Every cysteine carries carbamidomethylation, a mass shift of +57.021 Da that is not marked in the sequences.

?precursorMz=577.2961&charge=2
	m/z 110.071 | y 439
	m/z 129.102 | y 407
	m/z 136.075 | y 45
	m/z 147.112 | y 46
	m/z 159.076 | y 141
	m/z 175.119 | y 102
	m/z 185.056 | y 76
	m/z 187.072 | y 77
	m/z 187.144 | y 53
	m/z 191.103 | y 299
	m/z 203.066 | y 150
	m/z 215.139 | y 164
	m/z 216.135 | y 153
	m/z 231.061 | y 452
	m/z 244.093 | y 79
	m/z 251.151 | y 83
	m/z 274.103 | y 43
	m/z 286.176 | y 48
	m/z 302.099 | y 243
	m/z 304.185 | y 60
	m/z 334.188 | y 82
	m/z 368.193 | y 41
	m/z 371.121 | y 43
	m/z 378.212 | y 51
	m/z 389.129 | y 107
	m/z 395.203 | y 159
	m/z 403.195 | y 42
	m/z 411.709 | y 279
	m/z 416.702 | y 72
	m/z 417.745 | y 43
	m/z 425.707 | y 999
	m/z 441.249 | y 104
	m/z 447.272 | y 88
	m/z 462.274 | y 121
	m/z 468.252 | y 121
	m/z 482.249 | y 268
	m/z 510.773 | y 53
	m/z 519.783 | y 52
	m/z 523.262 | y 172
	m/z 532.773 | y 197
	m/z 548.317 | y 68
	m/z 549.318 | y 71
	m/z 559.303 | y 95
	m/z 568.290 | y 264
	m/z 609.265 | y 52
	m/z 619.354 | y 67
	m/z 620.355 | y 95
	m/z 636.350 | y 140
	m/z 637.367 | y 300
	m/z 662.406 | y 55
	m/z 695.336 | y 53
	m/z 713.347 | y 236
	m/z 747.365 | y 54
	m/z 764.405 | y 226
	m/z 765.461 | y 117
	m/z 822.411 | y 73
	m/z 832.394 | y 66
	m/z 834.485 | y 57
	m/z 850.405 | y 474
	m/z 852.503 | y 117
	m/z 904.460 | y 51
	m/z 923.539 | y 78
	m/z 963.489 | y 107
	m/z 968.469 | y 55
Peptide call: DDASKPVHLTA
Certainty: 0.99
Lower-ranked matches: none close
PTMs: none
Formula: C49H80N14O18
Precursor mass error: +0.1 ppm
Share of listed intensity explained: 71%
Backbone bonds with an ion: 9 of 10
Species: Mus musculus
Termini: one end was not made by the enzyme
Ions assigned:
m/z 425.707: b8++
m/z 850.405: b8+
m/z 231.061: b2+
m/z 110.071: H immonium
m/z 637.367: y6+
m/z 191.103: y2+
m/z 482.249: b9++
m/z 568.290: parent-H2O++
m/z 302.099: b3+
m/z 713.347: b7+
m/z 532.773: b10++
m/z 215.139: int(LT)
m/z 216.135: int(SK)
m/z 203.066: a2+
m/z 159.076: int(AS)
m/z 462.274: y9++
m/z 765.461: y7+
m/z 963.489: b9+
m/z 389.129: b4+
m/z 441.249: y4+
m/z 447.272: int(PVHL)
m/z 251.151: int(HL)
m/z 334.188: int(PVH)
m/z 923.539: y9+
m/z 187.072: int(DA)
m/z 822.411: a8+
m/z 416.702: b8-H2O++
m/z 548.317: int(PVHLT)
m/z 619.354: y6-H2O+
m/z 832.394: b8-H2O+
m/z 304.185: y3+
m/z 834.485: y8-H2O+
m/z 510.773: y10-H2O++
m/z 695.336: b7-H2O+
m/z 187.144: int(LT-CO)
m/z 519.783: y10++
m/z 286.176: y3-H2O+
m/z 371.121: b4-H2O+
m/z 417.745: y8-H2O++
m/z 274.103: a3+

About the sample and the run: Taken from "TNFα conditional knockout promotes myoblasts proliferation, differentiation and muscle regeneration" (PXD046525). Sample organism: Mus musculus. Sample details: material: primary myoblasts; genotype: floxed control (Tnf flox); time: 2 days differentiation; extract: cytoplasmic protein fraction. The digesting enzyme was trypsin. Acquisition: HCD on Orbitrap Exploris 480.